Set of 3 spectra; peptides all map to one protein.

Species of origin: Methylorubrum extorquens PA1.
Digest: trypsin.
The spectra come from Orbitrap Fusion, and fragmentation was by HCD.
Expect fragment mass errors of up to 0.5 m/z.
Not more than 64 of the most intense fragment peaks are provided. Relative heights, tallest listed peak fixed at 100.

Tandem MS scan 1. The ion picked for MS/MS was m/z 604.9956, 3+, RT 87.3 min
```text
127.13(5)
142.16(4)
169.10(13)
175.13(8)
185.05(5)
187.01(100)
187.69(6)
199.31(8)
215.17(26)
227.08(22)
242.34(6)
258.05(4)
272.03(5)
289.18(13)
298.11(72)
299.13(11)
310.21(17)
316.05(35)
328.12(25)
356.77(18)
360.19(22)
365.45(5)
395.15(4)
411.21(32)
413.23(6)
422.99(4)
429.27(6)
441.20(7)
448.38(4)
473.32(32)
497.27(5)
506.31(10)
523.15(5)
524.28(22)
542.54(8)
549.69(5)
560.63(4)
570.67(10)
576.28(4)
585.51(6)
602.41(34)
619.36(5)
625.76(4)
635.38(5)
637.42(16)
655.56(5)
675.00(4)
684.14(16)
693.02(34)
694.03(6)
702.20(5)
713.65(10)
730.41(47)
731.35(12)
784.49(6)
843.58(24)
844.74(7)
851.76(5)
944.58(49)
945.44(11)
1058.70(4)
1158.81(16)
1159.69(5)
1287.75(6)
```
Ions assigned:
175.13,y1 +R
289.18,y2 +N
360.19,y3 +A
473.32,y4 +L
602.41,y5 +E
730.41,y6 +Q
843.58,y7 +I
944.58,y8 +T
1158.81,y10 +TI
1287.75,y11 +E
693.02,y12^2 +P
215.17,b2 +DV
316.05,b3 +T
429.27,b4 +I
328.12,b6^2 +PE
542.54,b10^2
635.38,y11-18^2
684.14,y12-18^2
298.11,b3-18
411.21,b4-18
637.42,b6-18
187.01,a2
731.35,y6 13C
844.74,y7 13C
945.44,y8 13C
1159.69,y10 13C
Suggested sequence: DVTIPETITIQELANR - 99%

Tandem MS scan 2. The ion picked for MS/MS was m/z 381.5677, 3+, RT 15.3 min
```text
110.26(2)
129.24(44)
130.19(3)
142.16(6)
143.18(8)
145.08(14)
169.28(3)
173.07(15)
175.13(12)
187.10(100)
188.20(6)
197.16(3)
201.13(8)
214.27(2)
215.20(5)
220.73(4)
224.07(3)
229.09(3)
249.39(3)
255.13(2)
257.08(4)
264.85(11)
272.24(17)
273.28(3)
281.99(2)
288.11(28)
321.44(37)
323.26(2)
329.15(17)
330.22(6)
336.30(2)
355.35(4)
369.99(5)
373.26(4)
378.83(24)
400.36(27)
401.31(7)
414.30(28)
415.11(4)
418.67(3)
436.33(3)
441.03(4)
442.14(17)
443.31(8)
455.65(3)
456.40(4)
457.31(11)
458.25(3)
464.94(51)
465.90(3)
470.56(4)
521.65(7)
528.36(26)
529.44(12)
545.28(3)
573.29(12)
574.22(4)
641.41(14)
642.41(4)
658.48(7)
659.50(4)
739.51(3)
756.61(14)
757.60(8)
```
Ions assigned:
175.13,y1 +R
272.24,y2 +P
400.36,y3 +K
528.36,y4 +K
264.85,y4^2
641.41,y5 +I
321.44,y5^2
756.61,y6 +D
378.83,y6^2
414.30,y7^2 +A
464.94,y8^2 +T
215.20,b2 +TI
436.33,b8^2
197.16,b2-18
187.10,a2
401.31,y3 13C
529.44,y4 13C
642.41,y5 13C
757.60,y6 13C
Suggested sequence: TITADIKKPR - 99%

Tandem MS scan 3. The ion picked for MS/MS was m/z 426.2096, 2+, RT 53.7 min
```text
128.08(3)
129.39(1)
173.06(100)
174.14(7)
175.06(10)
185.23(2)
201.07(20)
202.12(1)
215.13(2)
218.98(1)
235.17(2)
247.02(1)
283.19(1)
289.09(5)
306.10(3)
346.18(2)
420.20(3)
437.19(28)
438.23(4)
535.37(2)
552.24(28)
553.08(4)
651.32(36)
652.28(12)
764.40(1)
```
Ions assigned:
175.06,y1 +R
306.10,y2 +M
437.19,y3 +M
552.24,y4 +D
651.32,y5 +V
201.07,b2 +SL
289.09,y2-17
420.20,y3-17
173.06,a2
438.23,y3 13C
553.08,y4 13C
652.28,y5 13C
Suggested sequence: SLVDMMR - 99%

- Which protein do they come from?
  Translation initiation factor IF-2 (infB, A0A2N9AQR3).

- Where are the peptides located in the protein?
  TITADIKKPR (272-281), DVTIPETITIQELANR (404-419), SLVDMMR (772-778).

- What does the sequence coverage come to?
  Coverage: 33 of 989 residues, 3%.